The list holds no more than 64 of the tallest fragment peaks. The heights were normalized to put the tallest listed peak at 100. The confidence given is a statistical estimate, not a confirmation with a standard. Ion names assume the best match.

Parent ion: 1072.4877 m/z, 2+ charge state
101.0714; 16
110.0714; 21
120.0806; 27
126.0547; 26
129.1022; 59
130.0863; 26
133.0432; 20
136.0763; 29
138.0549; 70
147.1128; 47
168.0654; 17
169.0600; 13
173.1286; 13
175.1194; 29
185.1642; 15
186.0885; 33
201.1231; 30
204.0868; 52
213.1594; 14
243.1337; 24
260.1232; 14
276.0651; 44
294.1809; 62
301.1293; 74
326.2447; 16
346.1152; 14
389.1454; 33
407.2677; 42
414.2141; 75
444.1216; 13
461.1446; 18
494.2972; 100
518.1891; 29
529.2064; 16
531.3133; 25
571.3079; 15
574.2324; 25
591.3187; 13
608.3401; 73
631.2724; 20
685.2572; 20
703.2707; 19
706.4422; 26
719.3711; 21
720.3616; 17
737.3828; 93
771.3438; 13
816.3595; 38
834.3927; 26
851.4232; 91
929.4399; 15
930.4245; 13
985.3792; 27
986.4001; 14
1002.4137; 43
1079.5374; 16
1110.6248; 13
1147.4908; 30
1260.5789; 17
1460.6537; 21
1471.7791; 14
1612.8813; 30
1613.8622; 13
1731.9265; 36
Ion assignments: y1 +K (147.1128), y2 +F (294.1809), y3 +L (407.2677), y4 +S (494.2972), y5 +N (608.3401), y6 +E (737.3828), y7 +N (851.4232), y8 +C[Trioxidation] (1002.4137), b2 +GQ (186.0885), b3 +C[Carbamidomethyl] (346.1152), b4 +D (461.1446), b5 +L (574.2324), b6 +E (703.2707), b7 +L (816.3595), b8 +I (929.4399), y1-H2O (129.1022), y1-NH3 (130.0863), y5-NH3 (591.3187), y6-H2O (719.3711), y6-NH3 (720.3616), y7-NH3 (834.3927), b2-NH3 (169.0600), b4-NH3 (444.1216), b6-H2O (685.2572), internal SL-CO (173.1286), internal SL (201.1231), internal LE (243.1337), internal C[Carbamidomethyl]D (276.0651), internal C[Carbamidomethyl]DLE (518.1891), imm(Q) (101.0714), imm(F) (120.0806), imm(C(cam)) (133.0432)
Peptide: GQC[Carbamidomethyl]DLELINVC[Trioxidation]NENSLFK - 90%
PTMs: carbamidomethylation on C3 and trioxidation on C11
Bonds covered: 15 of 17
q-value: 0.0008
Measured neutral mass: 2142.961 Da
Order not fixed by the main ion series: G1-Q2, N9-V10

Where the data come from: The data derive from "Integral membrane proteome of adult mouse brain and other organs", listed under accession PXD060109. Biological source: Mus musculus. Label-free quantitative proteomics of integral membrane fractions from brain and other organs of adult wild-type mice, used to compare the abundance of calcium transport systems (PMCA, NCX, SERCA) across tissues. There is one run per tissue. The proteins were cleaved with trypsin.